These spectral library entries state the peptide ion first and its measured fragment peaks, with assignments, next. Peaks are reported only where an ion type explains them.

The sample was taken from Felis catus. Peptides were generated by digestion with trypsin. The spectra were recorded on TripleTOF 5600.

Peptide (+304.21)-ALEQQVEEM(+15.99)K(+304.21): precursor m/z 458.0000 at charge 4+
746.445   5% b4
727.397   5% y3
618.368   12% b3
598.344   5% y2
489.336   30% b2
461.344   6% a2
451.309   32% y1
376.244   100% b1
348.248   6% a1
305.211   24% intact tag
102.053   5% E immonium
Match confidence: 0.99

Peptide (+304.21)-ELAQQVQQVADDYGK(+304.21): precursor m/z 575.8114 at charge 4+
1101.628   8% b7
973.568   8% b6
874.499   10% b5
786.429   7% y4
746.428   36% b4
718.446   7% a4
671.407   14% y3
618.384   46% b3
547.339   98% b2
529.329   7% b2-H2O
519.339   13% a2
508.345   56% y2
451.316   54% y1
434.250   95% b1
356.195   15% QQV internal
305.212   18% intact tag
302.101   11% ADD internal
257.125   27% QQ internal
228.137   20% QV internal
200.139   7% QV-CO internal
200.104   8% AQ internal
187.071   10% AD internal
136.076   100% Y immonium
101.071   10% Q immonium
Match confidence: 0.99

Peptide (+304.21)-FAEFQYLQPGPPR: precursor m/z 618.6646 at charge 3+
927.493   82% b5
764.436   21% y7
652.365   47% b3
651.365   32% y6
523.316   52% b2
523.297   100% y5
452.274   34% b1
426.240   20% y4
175.116   40% y1
136.075   63% Y immonium
Match confidence: 0.99

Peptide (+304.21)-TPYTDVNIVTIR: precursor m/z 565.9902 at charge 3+
1095.549   9% b7
1030.584   11% y9
929.548   16% y8
882.456   29% b5
864.433   8% b5-H2O
814.521   19% y7
715.445   86% y6
666.385   10% b3
638.392   10% a3
601.410   27% y5
488.318   43% y4
477.204   18% PYTD internal
406.260   100% b1
372.233   10% y3-NH3
329.150   11% DVN internal
271.180   24% y2-NH3
228.136   15% NI internal
214.118   12% VN internal
200.141   16% NI-CO internal
175.120   52% y1
158.092   16% y1-NH3
136.076   33% Y immonium
Match confidence: 0.99